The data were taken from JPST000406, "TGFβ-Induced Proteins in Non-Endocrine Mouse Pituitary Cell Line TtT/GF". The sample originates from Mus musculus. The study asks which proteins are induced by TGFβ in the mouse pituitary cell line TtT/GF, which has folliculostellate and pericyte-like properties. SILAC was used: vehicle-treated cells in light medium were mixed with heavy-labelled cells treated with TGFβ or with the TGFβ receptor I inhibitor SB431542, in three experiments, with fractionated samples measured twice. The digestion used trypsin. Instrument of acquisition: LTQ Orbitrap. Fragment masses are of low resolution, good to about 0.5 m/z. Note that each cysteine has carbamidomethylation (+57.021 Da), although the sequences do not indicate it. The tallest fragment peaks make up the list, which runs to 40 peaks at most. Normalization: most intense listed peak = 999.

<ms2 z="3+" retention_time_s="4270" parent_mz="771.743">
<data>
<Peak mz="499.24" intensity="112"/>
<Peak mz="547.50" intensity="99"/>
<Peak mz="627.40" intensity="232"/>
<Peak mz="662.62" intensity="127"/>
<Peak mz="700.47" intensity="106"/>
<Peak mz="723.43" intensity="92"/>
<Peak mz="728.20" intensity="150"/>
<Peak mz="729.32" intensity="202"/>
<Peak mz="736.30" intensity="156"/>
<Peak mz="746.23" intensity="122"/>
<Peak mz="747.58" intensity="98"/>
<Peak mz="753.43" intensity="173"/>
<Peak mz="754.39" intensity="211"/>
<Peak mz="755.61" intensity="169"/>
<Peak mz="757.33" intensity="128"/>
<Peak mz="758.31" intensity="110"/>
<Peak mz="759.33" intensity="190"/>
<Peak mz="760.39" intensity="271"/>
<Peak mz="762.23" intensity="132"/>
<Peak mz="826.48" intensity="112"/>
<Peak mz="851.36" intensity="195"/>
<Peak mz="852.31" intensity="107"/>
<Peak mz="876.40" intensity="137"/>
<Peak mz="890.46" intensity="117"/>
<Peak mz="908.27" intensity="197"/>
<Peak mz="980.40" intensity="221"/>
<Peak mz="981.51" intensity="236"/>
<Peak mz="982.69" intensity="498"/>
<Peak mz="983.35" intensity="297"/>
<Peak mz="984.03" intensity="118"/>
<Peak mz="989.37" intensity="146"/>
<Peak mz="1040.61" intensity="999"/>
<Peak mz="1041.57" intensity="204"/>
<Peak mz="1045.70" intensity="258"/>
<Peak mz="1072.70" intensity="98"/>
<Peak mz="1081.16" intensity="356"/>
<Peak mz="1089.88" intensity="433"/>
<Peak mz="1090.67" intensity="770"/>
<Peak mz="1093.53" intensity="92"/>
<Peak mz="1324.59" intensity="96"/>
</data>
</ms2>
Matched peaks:
499.24	y(4)
547.50	y(9)^2
627.40	y(10)^2 or y(5)
662.62	y(11)^2
826.48	y(14)^2
851.36	y(7)
852.31	y(7) isotope
876.40	b(8)
890.46	y(15)^2
980.40	y(8)
981.51	b(17)^2
982.69	y(17)^2
989.37	b(9)
1040.61	y(18)^2
1045.70	b(18)^2
1081.16	b(19)^2
1089.88	y(19)^2
1093.53	y(9)
1324.59	y(11)
Interpretation: K(+6)VDGQQTIIACIESHQFQAK(+6)
Confidence: confident
Alternatives: none
Modifications: a heavy SILAC label on K1 and a heavy SILAC label on K20
Molecular formula: C87[13C]12H161N29O32S
Calculated mass: 2312.1986 Da
Share of listed intensity explained: 53%
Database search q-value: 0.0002
Protein match: F-actin-capping protein subunit alpha-2 (Capza2, P47754)
Protein positions: 147-166
Species: Mus musculus
Neutral mass: 2312.207 Da